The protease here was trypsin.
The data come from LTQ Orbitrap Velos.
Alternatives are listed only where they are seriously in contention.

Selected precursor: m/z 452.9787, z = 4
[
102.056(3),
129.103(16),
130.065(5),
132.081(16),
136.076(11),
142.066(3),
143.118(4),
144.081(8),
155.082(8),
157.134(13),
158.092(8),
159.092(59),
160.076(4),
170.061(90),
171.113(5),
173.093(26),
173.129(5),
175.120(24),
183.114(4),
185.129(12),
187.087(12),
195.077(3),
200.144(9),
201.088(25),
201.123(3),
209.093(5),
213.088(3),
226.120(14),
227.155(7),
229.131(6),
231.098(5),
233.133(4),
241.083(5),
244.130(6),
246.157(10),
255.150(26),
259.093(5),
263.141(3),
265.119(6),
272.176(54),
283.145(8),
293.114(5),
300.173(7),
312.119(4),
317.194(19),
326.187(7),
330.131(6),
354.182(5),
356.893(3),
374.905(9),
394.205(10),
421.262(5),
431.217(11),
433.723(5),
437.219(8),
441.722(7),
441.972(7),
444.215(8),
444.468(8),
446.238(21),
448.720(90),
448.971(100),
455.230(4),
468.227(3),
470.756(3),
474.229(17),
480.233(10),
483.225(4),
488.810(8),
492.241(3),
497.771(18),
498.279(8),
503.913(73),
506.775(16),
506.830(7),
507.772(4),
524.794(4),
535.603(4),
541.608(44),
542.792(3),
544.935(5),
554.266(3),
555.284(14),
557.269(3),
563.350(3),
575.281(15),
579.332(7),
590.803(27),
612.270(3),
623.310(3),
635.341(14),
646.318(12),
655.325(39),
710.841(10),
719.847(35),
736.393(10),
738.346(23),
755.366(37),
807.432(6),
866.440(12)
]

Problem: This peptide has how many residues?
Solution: 15 residues.

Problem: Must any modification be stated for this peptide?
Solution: Nope.

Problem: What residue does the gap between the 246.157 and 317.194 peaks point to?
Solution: It works out to 71.037, which fits alanine (A) (residue mass 71.037).

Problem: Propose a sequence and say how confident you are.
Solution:
1. WIAEEADKKYEEAAR [near certain, 99%]

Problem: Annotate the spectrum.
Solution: y1 +R 175.12, y2 +A 246.16, y3 +A 317.19, y4 +E 446.24, y5 +E 575.28, y6 +Y 738.35, y7 +K 866.44, y7++ 433.72, y8++ +K 497.77, y9++ +D 555.28, y10++ +A 590.80, y10+++ 394.21, y11++ +E 655.33, y11+++ 437.22, y12++ +E 719.85, y12+++ 480.23, y13++ +A 755.37, y13+++ 503.91, y14+++ +I 541.61, b2 +WI 300.17, y1-NH3 158.09, y2-NH3 229.13, y5-H2O 557.27, y11-H2O++ 646.32, y12-H2O++ 710.84, a2 272.18, precursor-NH3++++ 448.72, internal IA-CO 157.13, internal AE-CO 173.09, internal IA 185.13, internal AE 201.09, internal EE-CO 231.10, internal EE-H2O 241.08, internal DK 244.13, internal EE 259.09, internal YE-CO 265.12, internal YE 293.11, internal AEE-H2O 312.12, internal AEE 330.13, E immonium 102.06, Y immonium 136.08, W immonium 159.09, precursor-NH3++++ 13C 448.97

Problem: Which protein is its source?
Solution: Tropomyosin (P91958), residues 153 to 167 (not unique: other genes encoding it, 1).

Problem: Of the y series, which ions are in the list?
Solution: y1, y2, y3, y4, y5, y6, y7, y8, y9, y10, y11, y12, y13 and y14.

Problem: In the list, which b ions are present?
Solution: b2.

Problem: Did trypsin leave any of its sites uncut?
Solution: Yes, 2; the enzyme did not cut after K8 and K9.